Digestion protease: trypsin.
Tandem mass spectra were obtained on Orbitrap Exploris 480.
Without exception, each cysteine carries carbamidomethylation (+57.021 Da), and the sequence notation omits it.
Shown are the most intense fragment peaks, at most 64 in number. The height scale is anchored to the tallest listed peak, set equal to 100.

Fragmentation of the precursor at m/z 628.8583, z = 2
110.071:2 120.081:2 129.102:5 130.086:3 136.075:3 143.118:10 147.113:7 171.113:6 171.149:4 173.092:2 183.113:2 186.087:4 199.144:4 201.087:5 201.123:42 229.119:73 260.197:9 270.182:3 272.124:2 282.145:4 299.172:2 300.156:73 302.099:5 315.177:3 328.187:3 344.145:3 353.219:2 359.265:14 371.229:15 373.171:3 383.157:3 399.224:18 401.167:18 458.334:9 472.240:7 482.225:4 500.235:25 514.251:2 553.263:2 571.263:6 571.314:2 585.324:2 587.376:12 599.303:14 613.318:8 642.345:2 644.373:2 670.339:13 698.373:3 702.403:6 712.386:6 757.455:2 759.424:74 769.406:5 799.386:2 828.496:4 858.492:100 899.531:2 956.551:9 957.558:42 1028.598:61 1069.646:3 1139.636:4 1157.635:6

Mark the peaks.
129.102 (y1-H2O), 130.086 (y1-NH3), 143.118 (int. AV-CO), 147.113 (y1), 171.113 (int. AV), 171.149 (int. VV-CO), 173.092 (int. EA-CO), 199.144 (int. VV), 201.087 (int. EA), 201.123 (a2), 229.119 (b2), 260.197 (y2), 270.182 (int. AVV), 272.124 (int. VGD), 282.145 (b3-H2O), 300.156 (b3), 302.099 (int. GDE), 328.187 (int. EVV), 344.145 (int. DEV), 359.265 (y3), 371.229 (a4), 399.224 (b4), 401.167 (int. VGDE), 458.334 (y4), 587.376 (y5), 642.345 (a7), 670.339 (b7), 702.403 (y6), 759.424 (y7), 799.386 (b8), 858.492 (y8), 957.558 (y9), 1028.598 (y10), 1139.636 (y11-H2O), 1157.635 (y11)

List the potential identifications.
VEAVVGDEVVLK
Probability: 0.99